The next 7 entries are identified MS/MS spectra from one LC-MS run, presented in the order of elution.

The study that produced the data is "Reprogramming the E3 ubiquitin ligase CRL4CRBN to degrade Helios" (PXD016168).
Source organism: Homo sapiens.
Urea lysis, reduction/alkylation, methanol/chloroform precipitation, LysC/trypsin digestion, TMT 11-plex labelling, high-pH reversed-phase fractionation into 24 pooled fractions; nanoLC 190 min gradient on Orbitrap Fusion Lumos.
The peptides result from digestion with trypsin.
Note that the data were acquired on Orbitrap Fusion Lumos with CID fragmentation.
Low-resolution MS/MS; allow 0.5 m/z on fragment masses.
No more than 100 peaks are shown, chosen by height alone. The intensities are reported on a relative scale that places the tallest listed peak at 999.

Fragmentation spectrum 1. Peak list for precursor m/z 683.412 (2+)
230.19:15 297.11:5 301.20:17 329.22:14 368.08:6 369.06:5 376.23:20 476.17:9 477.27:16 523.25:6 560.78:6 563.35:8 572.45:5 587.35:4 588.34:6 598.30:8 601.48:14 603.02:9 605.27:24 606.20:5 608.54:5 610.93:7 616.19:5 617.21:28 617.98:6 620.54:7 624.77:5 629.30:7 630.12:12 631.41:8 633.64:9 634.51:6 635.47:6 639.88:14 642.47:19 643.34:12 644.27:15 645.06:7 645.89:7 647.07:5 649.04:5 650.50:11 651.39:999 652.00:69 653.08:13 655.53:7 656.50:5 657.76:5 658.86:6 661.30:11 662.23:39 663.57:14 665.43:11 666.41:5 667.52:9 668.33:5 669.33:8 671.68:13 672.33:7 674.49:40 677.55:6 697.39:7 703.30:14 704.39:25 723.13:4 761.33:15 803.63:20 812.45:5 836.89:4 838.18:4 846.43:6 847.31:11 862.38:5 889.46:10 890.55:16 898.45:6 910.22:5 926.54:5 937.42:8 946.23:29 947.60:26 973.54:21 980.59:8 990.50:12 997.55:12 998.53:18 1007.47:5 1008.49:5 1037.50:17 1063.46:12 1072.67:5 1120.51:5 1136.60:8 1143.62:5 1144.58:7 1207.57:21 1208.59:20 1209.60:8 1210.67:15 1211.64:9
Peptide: [TMT6plex]-VM[Oxidation]SVVQTK[TMT6plex] (0.90)
Interpreted peaks: 605.27 y3, 606.20 y3+i, 662.23 b4, 674.49 p-H2O^2, 704.39 y4, 973.54 b7-NH3

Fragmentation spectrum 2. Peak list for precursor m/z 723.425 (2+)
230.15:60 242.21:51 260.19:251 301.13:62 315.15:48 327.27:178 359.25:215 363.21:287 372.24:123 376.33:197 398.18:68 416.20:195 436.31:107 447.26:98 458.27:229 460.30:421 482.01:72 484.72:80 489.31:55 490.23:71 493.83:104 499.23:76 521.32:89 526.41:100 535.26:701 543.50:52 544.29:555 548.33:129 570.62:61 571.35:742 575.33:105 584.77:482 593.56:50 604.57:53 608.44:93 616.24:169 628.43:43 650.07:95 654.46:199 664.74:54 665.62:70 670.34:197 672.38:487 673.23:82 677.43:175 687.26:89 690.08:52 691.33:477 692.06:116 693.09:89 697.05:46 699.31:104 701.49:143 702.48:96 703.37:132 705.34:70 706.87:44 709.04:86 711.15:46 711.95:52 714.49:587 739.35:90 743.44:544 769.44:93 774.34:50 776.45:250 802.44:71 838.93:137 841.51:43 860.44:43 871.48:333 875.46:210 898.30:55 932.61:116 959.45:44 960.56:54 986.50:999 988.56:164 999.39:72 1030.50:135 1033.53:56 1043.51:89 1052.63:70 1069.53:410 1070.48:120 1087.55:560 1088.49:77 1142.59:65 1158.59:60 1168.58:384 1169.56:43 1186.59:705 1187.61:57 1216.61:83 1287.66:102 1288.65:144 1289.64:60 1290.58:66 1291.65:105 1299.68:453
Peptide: VAEITGVVETAK[TMT6plex] (0.99)
Interpreted peaks: 359.25 y1-NH3, 376.33 y1, 447.26 y2, 548.33 y3, 571.35 b6, 670.34 b7, 677.43 y4, 714.49 p-H2O^2, 769.44 b8, 776.45 y5, 875.46 y6, 898.30 b9, 932.61 y7, 999.39 b10, 1033.53 y8, 1052.63 b11-H2O

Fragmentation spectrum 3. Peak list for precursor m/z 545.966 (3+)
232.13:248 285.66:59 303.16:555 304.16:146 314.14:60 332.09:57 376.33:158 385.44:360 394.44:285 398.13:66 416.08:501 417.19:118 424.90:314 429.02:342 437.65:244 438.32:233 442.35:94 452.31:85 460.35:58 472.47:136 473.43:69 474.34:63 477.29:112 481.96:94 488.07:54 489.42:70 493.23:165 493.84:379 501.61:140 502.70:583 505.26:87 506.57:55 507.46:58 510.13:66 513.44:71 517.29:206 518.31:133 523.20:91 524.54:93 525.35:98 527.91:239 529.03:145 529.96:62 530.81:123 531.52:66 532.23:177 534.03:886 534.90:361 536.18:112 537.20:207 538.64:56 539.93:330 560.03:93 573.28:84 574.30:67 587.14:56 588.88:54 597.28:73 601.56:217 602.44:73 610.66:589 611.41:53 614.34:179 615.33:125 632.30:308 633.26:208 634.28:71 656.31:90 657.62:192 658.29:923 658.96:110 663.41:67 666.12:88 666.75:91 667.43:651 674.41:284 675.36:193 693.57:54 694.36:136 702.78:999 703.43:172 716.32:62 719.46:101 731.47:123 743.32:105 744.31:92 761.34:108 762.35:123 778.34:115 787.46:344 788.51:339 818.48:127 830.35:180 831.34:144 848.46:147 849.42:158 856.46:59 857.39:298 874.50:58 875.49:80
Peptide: [TMT6plex]-LTETLSEDTLAGR at M+1 (0.99)
Interpreted peaks: 232.13 y2, 303.16 y3, 424.90 y8^2, 502.70 b7^2, 517.29 y5, 539.93 p-H2O^3, 560.03 b8^2, 573.28 b3, 610.66 b9^2, 632.30 y6, 674.41 b4, 702.78 b11^2, 761.34 y7, 787.46 b5, 848.46 y8, 856.46 b6-H2O, 874.50 b6

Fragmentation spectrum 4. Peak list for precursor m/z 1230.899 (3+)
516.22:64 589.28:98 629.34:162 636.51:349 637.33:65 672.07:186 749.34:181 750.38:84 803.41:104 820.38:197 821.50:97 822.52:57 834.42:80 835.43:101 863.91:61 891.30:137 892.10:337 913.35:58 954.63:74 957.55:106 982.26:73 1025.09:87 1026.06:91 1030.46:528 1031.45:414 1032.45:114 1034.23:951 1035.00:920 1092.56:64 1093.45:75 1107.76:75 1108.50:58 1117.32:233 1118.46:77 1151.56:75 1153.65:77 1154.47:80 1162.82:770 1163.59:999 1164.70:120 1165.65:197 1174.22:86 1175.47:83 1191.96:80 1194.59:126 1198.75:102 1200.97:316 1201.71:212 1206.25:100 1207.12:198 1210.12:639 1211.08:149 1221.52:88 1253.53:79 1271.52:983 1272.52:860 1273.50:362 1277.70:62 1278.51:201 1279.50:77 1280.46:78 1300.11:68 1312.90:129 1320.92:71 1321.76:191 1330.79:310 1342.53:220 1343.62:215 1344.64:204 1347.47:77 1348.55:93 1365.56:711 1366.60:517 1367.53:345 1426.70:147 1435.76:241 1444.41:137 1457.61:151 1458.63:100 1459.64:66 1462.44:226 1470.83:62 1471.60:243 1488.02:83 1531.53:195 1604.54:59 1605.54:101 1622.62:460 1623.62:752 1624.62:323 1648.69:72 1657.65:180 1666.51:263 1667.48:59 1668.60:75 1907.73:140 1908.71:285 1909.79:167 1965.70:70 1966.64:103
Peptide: [TMT6plex]-SQALSSSSDEGSPC[Carbamidomethyl]PGMGGPLDAPGSPLAC[Carbamidomethyl]TEPSR at M+2 (0.99)
Interpreted peaks: 516.22 b3, 589.28 y5, 629.34 b4, 636.51 y12^2, 749.34 y6, 750.38 y6+i, 803.41 b6, 820.38 y7, 821.50 y7+i, 834.42 y16^2, 891.30 y18^2, 954.63 b17^2, 1025.09 y21-H2O^2, 1030.46 y9, 1031.45 y9+i, 1034.23 y21^2, 1092.56 b9, 1117.32 y10, 1118.46 y10+i, 1153.65 y23-H2O^2, 1162.82 y23^2, 1174.22 b22^2, 1206.25 y24^2, 1221.52 b10, 1253.53 y12-H2O, 1271.52 y12, 1272.52 y12+i, 1277.70 b25-H2O^2, 1278.51 b11, 1279.50 b11+i, 1320.92 b26-H2O^2, 1342.53 y13, 1343.62 y13+i, 1348.55 b12-NH3, 1365.56 b12, 1366.60 b12+i, 1457.61 y14, 1458.63 y14+i, 1470.83 b29^2, 1604.54 b14-H2O, 1605.54 b14-NH3, 1622.62 b14 or y33^2, 1907.73 b17

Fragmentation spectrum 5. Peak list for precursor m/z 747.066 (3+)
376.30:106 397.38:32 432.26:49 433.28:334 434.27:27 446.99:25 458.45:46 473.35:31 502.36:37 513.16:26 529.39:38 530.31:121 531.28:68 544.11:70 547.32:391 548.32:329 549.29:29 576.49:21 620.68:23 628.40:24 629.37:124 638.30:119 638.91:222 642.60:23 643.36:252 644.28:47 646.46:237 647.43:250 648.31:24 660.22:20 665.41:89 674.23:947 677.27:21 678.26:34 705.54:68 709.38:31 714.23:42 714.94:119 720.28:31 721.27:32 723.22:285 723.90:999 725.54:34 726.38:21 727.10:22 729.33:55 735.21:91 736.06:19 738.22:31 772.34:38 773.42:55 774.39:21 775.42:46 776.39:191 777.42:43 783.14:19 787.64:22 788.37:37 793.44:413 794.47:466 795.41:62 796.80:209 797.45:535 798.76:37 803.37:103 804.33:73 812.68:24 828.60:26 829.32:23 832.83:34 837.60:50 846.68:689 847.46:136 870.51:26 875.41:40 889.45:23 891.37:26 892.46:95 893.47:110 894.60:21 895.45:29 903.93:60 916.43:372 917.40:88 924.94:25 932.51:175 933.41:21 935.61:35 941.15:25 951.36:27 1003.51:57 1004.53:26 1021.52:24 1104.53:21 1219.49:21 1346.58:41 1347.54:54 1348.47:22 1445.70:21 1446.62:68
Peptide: [TMT6plex]-DQAVC[Carbamidomethyl]ISTN[Deamidated]GAVFVNGK[TMT6plex] (0.85); or other (0.15)
Interpreted peaks: 376.30 y1, 433.28 y2, 434.27 y2+i, 530.31 y3-NH3, 547.32 y3, 628.40 y4-H2O, 629.37 y4-NH3, 638.91 b10^2, 643.36 b4, 644.28 b4+i, 646.46 y4, 665.41 b11-H2O^2, 674.23 b11^2, 714.94 b12-H2O^2, 723.90 b12^2, 776.39 y5-NH3, 777.42 y5-NH3+i, 793.44 y5, 797.45 b13^2, 803.37 b5, 846.68 b14^2, 892.46 y6, 903.93 b15^2, 916.43 b6, 917.40 b6+i, 932.51 b16^2, 1003.51 b7, 1004.53 b7+i, 1104.53 b8, 1219.49 b9, 1347.54 b11, 1348.47 b11+i, 1446.62 b12

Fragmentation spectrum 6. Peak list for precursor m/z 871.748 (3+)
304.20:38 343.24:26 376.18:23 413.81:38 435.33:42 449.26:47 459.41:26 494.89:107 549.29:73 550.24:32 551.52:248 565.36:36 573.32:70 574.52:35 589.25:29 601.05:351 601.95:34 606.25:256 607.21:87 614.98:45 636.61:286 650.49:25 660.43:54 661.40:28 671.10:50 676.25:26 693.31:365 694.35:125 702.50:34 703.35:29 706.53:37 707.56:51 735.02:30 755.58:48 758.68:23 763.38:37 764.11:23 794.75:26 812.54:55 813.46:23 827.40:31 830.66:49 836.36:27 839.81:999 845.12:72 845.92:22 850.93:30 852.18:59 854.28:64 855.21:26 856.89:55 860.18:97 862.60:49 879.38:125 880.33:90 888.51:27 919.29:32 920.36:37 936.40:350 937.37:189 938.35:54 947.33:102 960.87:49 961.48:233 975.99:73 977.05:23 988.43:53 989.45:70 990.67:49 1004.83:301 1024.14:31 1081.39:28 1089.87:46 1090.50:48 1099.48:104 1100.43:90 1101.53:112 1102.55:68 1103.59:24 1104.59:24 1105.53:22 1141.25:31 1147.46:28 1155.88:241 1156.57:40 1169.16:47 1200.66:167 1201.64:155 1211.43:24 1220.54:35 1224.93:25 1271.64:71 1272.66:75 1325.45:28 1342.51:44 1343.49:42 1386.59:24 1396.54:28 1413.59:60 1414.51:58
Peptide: [TMT6plex]-LTESPC[Carbamidomethyl]ALVAS[Formyl]QYGWSGNMER (0.90)
Interpreted peaks: 304.20 y2, 343.24 b1, 494.89 b7^2, 549.29 y4, 551.52 b8^2, 573.32 b3, 574.52 b3+i, 589.25 y5-NH3, 601.05 b9^2, 606.25 y5, 607.21 y5+i, 636.61 b10^2, 660.43 b4, 661.40 b4+i, 676.25 y6-NH3, 693.31 y6, 694.35 y6+i, 839.81 b13^2, 879.38 y7, 880.33 y7+i, 936.40 y8, 937.37 y8+i, 988.43 b7, 1004.83 b16^2, 1099.48 y9, 1100.43 y9+i, 1101.53 b8, 1102.55 b8+i, 1155.88 b19^2, 1200.66 b9, 1201.64 b9+i, 1271.64 b10, 1342.51 y11, 1343.49 y11+i, 1413.59 y12, 1414.51 y12+i

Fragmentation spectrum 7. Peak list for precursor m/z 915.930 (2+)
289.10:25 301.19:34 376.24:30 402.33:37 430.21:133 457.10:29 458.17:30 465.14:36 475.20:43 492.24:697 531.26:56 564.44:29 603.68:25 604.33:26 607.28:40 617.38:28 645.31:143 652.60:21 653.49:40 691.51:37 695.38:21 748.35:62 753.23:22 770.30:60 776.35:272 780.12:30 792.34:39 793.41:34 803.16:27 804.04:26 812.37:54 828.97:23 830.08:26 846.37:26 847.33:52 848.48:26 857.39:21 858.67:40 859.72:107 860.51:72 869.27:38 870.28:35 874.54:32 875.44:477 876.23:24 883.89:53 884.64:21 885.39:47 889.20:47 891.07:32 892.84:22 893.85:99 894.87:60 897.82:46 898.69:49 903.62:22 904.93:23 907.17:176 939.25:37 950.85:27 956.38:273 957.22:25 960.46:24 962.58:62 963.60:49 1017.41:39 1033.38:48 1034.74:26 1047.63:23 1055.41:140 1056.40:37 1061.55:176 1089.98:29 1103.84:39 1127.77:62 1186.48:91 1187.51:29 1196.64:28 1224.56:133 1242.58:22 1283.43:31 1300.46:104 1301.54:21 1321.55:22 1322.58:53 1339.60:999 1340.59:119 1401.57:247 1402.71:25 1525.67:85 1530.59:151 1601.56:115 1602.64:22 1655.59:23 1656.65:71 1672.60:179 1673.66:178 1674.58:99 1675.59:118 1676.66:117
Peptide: [TMT6plex]-AETNMVWYDWMR (0.99)
Interpreted peaks: 289.10 y2-NH3, 301.19 b1, 402.33 a2, 430.21 b2, 475.20 y3-NH3, 492.24 y3, 531.26 b3, 607.28 y4, 617.38 a4, 645.31 b4, 748.35 a5, 753.23 y5-NH3, 770.30 y5, 776.35 b5, 857.39 b6-H2O, 875.44 b6, 907.17 p-H2O^2, 956.38 y6, 957.22 y6+i, 1055.41 y7, 1056.40 y7+i, 1061.55 b7, 1186.48 y8, 1187.51 y8+i, 1224.56 b8, 1300.46 y9, 1301.54 y9+i, 1321.55 b9-H2O, 1322.58 b9-NH3, 1339.60 b9, 1340.59 b9+i, 1401.57 y10, 1402.71 y10+i, 1525.67 b10, 1530.59 y11, 1656.65 b11